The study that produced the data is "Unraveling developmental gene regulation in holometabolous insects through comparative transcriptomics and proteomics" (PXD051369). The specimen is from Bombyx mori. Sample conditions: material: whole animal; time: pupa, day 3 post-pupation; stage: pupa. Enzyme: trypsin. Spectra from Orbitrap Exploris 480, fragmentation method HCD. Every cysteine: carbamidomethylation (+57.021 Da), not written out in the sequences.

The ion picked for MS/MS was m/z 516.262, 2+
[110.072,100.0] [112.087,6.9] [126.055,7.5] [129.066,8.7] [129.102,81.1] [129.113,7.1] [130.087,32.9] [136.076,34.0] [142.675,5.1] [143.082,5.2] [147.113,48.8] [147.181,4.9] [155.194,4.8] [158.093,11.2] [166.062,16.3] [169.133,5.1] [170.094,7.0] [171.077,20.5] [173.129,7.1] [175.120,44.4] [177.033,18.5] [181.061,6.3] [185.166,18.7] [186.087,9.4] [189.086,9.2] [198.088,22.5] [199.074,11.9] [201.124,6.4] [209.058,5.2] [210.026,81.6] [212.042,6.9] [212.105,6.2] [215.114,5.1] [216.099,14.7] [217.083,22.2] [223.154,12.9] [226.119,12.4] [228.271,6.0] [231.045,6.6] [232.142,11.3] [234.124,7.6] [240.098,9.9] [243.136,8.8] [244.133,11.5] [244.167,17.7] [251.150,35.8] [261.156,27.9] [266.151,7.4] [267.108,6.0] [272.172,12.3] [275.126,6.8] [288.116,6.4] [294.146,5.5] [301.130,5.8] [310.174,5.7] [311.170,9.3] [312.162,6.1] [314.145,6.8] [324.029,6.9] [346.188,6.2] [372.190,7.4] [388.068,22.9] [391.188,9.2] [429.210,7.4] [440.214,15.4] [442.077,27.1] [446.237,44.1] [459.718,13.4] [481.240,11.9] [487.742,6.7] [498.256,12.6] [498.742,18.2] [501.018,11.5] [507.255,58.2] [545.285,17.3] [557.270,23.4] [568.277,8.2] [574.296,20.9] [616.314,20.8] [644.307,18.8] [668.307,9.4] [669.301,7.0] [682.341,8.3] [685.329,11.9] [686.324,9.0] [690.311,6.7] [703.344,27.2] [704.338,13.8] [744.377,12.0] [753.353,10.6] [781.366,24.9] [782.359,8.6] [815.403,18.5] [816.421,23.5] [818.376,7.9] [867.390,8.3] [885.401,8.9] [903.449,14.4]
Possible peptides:
1. QSLEQGQNK | 99%
Modified residues: none
Formula: C41H70N14O17
Calculated mass: 1030.5043 Da
Order taken from the database: G6-Q7
What each peak is: y1+ at 147.11; y2+ at 261.16; y4+ at 446.24; y5+ at 574.30; y6+ at 703.34; y7+ at 816.42; y8+ at 903.45; b2+ at 216.10; b8+ at 885.40; y1-H2O+ at 129.10; y1-NH3+ at 130.09; y2-NH3+ at 244.13; y3-NH3+ at 372.19; y4-NH3+ at 429.21; y5-NH3+ at 557.27; y6-H2O+ at 685.33; b2-H2O+ at 198.09; b2-NH3+ at 199.07; b3-H2O+ at 311.17; b4-H2O+ at 440.21; b5-H2O+ at 568.28; b7-H2O+ at 753.35; b8-H2O+ at 867.39; precursor-H2O++ at 507.26; internal QGQ at 314.15